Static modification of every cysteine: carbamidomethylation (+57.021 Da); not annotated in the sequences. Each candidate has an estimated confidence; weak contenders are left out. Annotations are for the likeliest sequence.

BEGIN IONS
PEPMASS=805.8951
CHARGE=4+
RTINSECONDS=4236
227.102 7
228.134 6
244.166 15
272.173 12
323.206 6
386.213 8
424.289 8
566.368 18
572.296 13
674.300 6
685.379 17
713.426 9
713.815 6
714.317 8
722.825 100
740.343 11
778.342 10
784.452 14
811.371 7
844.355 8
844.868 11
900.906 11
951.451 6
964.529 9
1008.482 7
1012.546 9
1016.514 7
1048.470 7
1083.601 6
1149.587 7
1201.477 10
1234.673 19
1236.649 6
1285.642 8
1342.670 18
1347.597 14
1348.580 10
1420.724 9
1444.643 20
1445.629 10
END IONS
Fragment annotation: 244.166 is y2 +PK, 1048.470 is y9, 1347.597 is y12 +PSD, 674.300 is y12^2, 1444.643 is y13 +P, 722.825 is y13^2, 844.355 is y15^2 +NE, 900.906 is y16^2 +I, 424.289 is b4, 1234.673 is b12, 1420.724 is b13 +W, 713.815 is y13-H2O^2, 714.317 is y13-NH3^2, 778.342 is y14-H2O^2, 227.102 is internal PE, 228.134 is internal IN
Rank 1: KVPVPEGLDLDAWINEPPSDSESEDEKPK (90%)
Mods: none | Elemental formula: C141H218N34O52 | Calculated mass: 3219.5459 Da | Precursor error: +1.7 ppm | Matched intensity: 51% | Cleavages seen: 8 of 28 | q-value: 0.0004 | Source protein: AP-3 complex subunit delta-1 (Ap3d1, O54774) | Taxon: Mus musculus | Order not fixed by the main ion series: K1-V4, P5-A12, N15-E16, P18-D20, S21-K27, P28-K29

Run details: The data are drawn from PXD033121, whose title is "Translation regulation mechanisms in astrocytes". The sample originates from Mus musculus. Proteins were proteolysed with trypsin. The measurements used Q Exactive HF as the mass spectrometer and HCD for fragmentation.